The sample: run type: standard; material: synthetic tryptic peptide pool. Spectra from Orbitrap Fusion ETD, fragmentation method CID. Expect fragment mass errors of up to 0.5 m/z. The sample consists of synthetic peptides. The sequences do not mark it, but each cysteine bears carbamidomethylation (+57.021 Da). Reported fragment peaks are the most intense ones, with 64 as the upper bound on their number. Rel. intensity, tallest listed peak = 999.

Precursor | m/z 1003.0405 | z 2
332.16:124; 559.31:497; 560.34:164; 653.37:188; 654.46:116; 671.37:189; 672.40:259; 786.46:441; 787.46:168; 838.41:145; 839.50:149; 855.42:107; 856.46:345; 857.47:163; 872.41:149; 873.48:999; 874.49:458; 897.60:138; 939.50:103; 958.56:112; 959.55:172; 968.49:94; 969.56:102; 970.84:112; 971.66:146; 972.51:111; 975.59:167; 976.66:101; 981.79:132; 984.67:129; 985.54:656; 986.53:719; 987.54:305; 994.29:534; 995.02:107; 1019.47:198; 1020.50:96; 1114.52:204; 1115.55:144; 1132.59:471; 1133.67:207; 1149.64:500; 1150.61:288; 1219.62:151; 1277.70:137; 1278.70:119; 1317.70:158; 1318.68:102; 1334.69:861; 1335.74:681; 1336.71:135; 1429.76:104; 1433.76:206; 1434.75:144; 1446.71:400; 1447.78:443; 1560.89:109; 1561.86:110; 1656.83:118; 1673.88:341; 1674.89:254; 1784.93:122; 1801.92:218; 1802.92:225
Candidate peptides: {"IVEETVGQYLSNINLQGK": 0.90}
Chemical formula: C88H145N23O30; Calculated mass: 2004.0528 Da; Backbone bonds with an ion: 12 of 17; Precursor neutral mass: 2004.066 Da; Termini: one end was not made by the enzyme; Order not shown by the fragments: I1-T5, G17-K18
Interpreted peaks:
- y8, 873.48
- y12, 1334.69
- y9, 986.53
- y12 isotope, 1335.74
- precursor-H2O^2, 994.29
- y10, 1149.64
- y5, 559.31
- b10, 1132.59
- y8 isotope, 874.49
- b13 isotope, 1447.78
- y7, 786.46
- b13, 1446.71
- b8, 856.46
- b15, 1673.88
- y9 isotope, 987.54
- y10 isotope, 1150.61
- y6, 672.40
- b15 isotope, 1674.89
- b16 isotope, 1802.92
- b16, 1801.92
- b10 isotope, 1133.67
- y13, 1433.76
- b10-H2O, 1114.52
- b9, 1019.47
- b6, 671.37
- b6-H2O, 653.37
- y7 isotope, 787.46
- y5 isotope, 560.34
- b8 isotope, 857.47
- y12-NH3, 1317.70
- b11, 1219.62
- b8-NH3, 839.50
- b8-H2O, 838.41
- y13 isotope, 1434.75
- y11, 1277.70
- y3, 332.16
- b16-NH3, 1784.93
- y11 isotope, 1278.70
- b15-NH3, 1656.83
- b14 isotope, 1561.86
- b14, 1560.89
- y8-H2O, 855.42
- b13-NH3, 1429.76
- y9-NH3, 969.56
- y12-NH3 isotope, 1318.68
- b9 isotope, 1020.50
- y9-H2O, 968.49